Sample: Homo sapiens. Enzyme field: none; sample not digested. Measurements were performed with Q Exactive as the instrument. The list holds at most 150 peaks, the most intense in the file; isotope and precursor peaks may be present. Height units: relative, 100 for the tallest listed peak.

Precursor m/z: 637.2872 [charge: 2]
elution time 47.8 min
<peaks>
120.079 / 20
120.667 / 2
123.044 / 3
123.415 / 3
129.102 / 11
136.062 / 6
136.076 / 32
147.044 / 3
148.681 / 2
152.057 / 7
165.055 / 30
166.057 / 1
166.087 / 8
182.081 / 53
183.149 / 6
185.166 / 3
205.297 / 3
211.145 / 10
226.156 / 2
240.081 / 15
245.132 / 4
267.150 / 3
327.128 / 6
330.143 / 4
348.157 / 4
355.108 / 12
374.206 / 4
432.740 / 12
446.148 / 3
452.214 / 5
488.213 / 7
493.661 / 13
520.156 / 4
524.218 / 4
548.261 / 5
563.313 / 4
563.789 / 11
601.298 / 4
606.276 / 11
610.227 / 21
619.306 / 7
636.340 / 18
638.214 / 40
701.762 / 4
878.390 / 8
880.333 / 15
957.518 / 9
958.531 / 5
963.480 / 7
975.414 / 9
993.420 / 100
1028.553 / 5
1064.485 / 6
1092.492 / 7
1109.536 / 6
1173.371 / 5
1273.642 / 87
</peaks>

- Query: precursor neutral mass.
  Evaluating 2 × (m/z − 1.00728) gives 1272.560 Da.

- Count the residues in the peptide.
  The peptide has 12 residues.

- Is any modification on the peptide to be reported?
  Nope.

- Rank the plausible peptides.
  #1 IPYSSAGSDDVY - 99%

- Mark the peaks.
  - y1, 182.081
- b2, 211.145
- b3, 374.206
- b5, 548.261
- b6, 619.306
- b9, 878.390
- b10, 993.420
- b11, 1092.492
- b6-H2O, 601.298
- b10-H2O, 975.414
- a2, 183.149
- a11, 1064.485
- int PYS-H2O, 330.143
- int PYS, 348.157
- imm. Y, 136.076

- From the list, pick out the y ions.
  y1.

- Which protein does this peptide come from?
  Choline-phosphate cytidylyltransferase A (PCYT1A, P49585), residues 171 to 182; the same sequence is also encoded elsewhere (other genes: 1).

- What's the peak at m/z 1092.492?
  The signal at m/z 1092.492 is annotated b11: the first 11 residues (IPYSSAGSDDV), charge 1+.